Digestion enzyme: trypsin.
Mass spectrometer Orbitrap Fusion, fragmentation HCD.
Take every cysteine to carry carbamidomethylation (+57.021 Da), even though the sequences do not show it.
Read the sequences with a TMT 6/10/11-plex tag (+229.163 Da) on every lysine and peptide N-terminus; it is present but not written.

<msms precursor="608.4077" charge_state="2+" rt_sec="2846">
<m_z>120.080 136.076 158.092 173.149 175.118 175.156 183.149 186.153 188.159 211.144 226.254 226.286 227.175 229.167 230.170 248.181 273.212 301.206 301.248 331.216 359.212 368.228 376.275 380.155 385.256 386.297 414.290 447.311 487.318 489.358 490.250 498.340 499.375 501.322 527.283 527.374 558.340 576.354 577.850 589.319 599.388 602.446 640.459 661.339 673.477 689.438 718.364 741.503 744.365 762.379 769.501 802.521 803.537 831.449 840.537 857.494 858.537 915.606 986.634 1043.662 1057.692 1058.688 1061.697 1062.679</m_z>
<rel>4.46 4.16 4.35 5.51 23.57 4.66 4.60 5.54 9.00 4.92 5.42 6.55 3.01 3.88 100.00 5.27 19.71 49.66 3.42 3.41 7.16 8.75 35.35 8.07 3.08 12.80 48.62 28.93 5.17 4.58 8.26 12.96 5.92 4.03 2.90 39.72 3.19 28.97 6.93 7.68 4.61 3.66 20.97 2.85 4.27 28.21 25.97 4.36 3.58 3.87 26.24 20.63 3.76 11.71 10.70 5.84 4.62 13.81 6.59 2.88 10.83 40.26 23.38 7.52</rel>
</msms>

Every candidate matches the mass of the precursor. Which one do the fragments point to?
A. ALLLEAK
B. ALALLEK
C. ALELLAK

A, i.e. ALLLEAK. Ion matches (b and y): 12 for A, 6 for B and 9 for C.

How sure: 99%
Fragment matches: int LL at 227.18 | whole tag at 230.17 | a1 at 273.21 | b1 at 301.21 | y1 at 376.28 | a2 at 386.30 | b2 at 414.29 | y2 at 447.31 | a3 at 499.38 | b3 at 527.37 | y3-H2O at 558.34 | y3 at 576.35 | b4 at 640.46 | y4 at 689.44 | a5 at 741.50 | b5 at 769.50 | y5 at 802.52 | b6 at 840.54 | y6 at 915.61